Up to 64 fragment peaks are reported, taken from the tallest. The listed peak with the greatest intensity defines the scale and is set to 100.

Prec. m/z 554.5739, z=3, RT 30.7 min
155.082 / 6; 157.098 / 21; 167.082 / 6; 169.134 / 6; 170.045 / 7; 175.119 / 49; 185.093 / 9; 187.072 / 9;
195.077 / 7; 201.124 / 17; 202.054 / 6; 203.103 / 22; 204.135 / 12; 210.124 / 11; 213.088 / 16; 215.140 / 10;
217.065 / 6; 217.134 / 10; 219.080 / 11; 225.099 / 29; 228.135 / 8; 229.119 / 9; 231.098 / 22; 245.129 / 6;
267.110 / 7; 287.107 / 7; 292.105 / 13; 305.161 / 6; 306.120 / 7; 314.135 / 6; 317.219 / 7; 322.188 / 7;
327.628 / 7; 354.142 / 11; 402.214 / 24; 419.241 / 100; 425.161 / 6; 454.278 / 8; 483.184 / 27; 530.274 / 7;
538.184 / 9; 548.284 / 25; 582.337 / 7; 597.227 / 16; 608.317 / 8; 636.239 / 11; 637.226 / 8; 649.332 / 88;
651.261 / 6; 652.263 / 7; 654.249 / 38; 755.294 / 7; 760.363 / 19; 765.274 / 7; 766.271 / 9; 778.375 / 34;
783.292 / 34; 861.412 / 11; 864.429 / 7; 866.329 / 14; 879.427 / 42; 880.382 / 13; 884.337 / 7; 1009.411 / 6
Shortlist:
- HSEENGETETEPFR, probability 99%
Modifications: none; Elemental formula: C68H100N20O29; Calculated mass: 1660.6965 Da; Matched intensity: 73%; Source protein: Eukaryotic translation initiation factor 4 gamma 3 isoform X1 (eif4g3a, A0A8M3BDQ6); Neutral mass: 1660.700 Da; Residues whose order the peaks leave open: H1-S2
Fragment matches: 175.119 (y1); 187.072 (int. GE); 203.103 (int. ET-28); 210.124 (y3^2); 213.088 (int. ET-18); 217.134 (int. PF-28); 225.099 (b2); 231.098 (int. ET); 245.129 (int. PF); 305.161 (y2-17); 322.188 (y2); 327.628 (b6^2); 354.142 (b3); 402.214 (y3-17); 419.241 (y3); 483.184 (b4); 530.274 (y4-18); 548.284 (y4); 597.227 (b5); 636.239 (b6-18); 637.226 (b6-17); 649.332 (y5); 654.249 (b6); 755.294 (a7); 760.363 (y6-18); 766.271 (b7-17); 778.375 (y6); 783.292 (b7); 861.412 (y7-18); 866.329 (b8-18); 879.427 (y7); 884.337 (b8)

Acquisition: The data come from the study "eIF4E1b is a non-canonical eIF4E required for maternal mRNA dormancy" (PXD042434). The biological source of the sample is Danio rerio. The protease used was trypsin. The method of fragmentation was HCD.